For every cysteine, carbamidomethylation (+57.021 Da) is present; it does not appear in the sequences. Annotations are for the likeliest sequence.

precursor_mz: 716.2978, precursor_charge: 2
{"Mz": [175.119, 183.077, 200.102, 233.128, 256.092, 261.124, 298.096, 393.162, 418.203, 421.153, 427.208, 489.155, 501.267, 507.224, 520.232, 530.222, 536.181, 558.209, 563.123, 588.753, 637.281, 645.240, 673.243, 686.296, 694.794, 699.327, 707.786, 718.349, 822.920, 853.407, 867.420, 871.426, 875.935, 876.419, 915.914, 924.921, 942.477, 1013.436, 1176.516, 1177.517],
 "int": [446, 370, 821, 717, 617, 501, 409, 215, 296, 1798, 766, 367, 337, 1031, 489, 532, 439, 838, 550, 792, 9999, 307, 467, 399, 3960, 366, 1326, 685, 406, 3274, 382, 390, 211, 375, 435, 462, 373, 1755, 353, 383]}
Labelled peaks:
  175.12 y1
  233.13 int(PY-CO)
  256.09 b2
  261.12 int(PY)
  298.10 int(CH)
  421.15 int(PYC)
  427.21 y7++
  507.22 y8++
  520.23 y4
  558.21 int(PYCH)
  588.75 y9++
  637.28 y10++
  699.33 y6-NH3
  707.79 parent-NH3++
  853.41 y7
  1013.44 y8
  1176.52 y9
  1177.52 y9 13C
Interpretation: (+43.01)-DPYCHPVCANR
Confidence: very high, 99%
Alternative assignments: -
PTMs: carbamylation on the N-terminus
Monoisotopic mass: 1430.5820 Da
Intensity explained: 67%
Bond coverage: 6 of 10
From protein: General transcription factor 3C polypeptide 5 (GTF3C5, Q9Y5Q8)
Protein positions: 68-78
Order taken from the database: H5-V7, C8-N10

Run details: The sample was prepared from Homo sapiens. Conditions of this sample: strain: NB4; material: cells; medium: RPMI-1640; method: label-free nanoLC-MS/MS, Q Exactive, Top10 HCD. Protein cleavage by trypsin. Fragmentation by HCD.